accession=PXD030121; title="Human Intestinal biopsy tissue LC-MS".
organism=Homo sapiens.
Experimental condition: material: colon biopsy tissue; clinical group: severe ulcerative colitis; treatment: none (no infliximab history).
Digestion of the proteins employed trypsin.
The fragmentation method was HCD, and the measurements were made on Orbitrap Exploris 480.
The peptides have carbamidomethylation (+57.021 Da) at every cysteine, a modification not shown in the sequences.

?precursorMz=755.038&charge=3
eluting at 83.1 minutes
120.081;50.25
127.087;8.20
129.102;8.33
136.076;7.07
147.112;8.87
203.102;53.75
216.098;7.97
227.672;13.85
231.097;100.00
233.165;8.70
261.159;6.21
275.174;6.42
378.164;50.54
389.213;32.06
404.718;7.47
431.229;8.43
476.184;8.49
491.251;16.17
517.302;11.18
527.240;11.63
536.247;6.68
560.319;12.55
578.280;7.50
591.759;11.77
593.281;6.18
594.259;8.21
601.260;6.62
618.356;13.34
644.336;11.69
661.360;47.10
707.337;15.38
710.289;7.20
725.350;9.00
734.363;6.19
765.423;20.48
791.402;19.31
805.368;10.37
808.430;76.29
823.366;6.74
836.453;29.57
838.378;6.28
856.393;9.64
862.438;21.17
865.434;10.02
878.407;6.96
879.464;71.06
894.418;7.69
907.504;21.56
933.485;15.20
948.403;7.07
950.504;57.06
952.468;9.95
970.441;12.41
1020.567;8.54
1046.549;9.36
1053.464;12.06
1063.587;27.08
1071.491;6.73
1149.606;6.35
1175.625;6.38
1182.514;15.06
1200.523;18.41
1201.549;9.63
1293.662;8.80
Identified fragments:
120.081 imm(F)
129.102 y1-H2O+
147.112 y1+
203.102 a2+
216.098 int(NT)
231.097 b2+
233.165 int(FL-CO)
261.159 int(FL)
275.174 y2+
378.164 b3+
389.213 y3+
404.718 y6++
431.229 y7-H2O++
476.184 int(MNTE)
491.251 b4+
560.319 y4+
578.280 b5+
644.336 y5-NH3+
661.360 y5+
707.337 b6-H2O+
725.350 b6+
791.402 y6-NH3+
808.430 y6+
838.378 b7-H2O+
856.393 b7+
862.438 y7-NH3+
879.464 y7+
933.485 y8-NH3+
950.504 y8+
970.441 b8+
1046.549 y9-NH3+
1053.464 b9-H2O+
1063.587 y9+
1071.491 b9+
1182.514 b10-H2O+
1200.523 b10+
1293.662 y11+
Peptide call: TEFLSFMNTELAAFTK(+43.01)NQK
Confidence: 90%
PTMs: carbamylation on K16
Bond coverage: 17 of 18
Taxon: Homo sapiens
Order not fixed by the main ion series: T1-E2